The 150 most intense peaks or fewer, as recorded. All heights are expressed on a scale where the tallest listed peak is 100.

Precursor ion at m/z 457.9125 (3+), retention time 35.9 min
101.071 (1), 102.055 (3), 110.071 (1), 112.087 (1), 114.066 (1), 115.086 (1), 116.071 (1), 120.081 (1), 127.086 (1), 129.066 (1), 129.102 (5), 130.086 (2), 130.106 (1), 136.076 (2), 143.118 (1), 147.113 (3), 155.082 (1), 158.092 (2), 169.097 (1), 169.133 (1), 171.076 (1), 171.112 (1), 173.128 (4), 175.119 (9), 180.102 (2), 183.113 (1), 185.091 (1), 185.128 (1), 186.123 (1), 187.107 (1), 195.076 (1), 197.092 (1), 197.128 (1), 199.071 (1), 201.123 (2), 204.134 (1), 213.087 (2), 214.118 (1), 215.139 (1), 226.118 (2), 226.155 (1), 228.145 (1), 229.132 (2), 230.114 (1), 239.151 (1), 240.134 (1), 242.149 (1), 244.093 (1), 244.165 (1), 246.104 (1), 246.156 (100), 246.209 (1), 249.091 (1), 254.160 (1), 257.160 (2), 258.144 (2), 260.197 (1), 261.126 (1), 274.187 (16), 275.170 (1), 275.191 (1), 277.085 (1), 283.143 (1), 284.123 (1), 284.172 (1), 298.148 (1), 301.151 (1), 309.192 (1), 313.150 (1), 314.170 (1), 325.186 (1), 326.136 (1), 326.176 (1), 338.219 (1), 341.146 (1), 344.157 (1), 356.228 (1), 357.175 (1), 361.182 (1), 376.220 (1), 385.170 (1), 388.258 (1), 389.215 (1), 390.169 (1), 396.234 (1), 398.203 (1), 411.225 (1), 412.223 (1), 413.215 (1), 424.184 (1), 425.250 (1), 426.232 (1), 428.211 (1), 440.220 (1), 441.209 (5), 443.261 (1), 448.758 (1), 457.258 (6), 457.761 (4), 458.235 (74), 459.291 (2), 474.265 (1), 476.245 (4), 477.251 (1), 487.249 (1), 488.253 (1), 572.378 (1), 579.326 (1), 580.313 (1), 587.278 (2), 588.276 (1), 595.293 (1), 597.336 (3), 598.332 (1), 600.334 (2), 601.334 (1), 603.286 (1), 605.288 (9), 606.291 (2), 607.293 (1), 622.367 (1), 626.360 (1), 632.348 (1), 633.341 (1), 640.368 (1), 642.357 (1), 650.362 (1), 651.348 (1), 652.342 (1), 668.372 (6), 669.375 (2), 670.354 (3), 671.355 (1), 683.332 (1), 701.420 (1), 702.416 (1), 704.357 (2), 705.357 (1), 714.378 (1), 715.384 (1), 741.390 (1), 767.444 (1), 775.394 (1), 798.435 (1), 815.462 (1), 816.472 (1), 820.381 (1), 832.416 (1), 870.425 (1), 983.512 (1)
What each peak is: y1 at 175.119; y2 at 274.187; y3 at 389.215; y4 at 476.245; y5 at 605.288; y6 at 704.357; y7 at 775.394; y8 at 832.416; b3 at 356.228; b4 at 443.261; b6 at 597.336; b7 at 668.372; b8 at 767.444; b10 at 983.512; y1-NH3 at 158.092; y2-NH3 at 257.160; y4-H2O at 458.235; y4-NH3++ at 230.114; y5-H2O at 587.278; b2-NH3 at 226.118; b3-H2O at 338.219; b4-H2O at 425.250; b4-NH3 at 426.232; b6-H2O at 579.326; b6-NH3 at 580.313; b7-H2O at 650.362; b7-NH3 at 651.348; b7-NH3++ at 326.176; SPGA internal at 313.150; PGAV internal at 325.186; GAVE internal at 357.175; immonium E at 102.055; immonium R-NH3 at 112.087; y2 M+1 at 275.191; y4 M+1 at 477.251; y5-H2O M+1 at 588.276; y5 M+1 at 606.291; y5 M+2 at 607.293; b7 M+1 at 669.375; y6 M+1 at 705.357
Peptide call: KNLSPGAVESDVR
Probability: 99%
Modified residues: none | Calculated mass: 1370.7154 Da | Precursor error: +0.2 ppm | Share of listed intensity explained: 43% | Bonds covered: 10 of 12 | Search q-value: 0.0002 | Species: Homo sapiens | Observed mass: 1370.716 Da

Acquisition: Species: Homo sapiens. Sample conditions: strain: VCaP; material: prostate cancer cell line. The proteins were cleaved with trypsin. The peptide ions were fragmented by HCD; the mass spectrometer was Q Exactive Plus.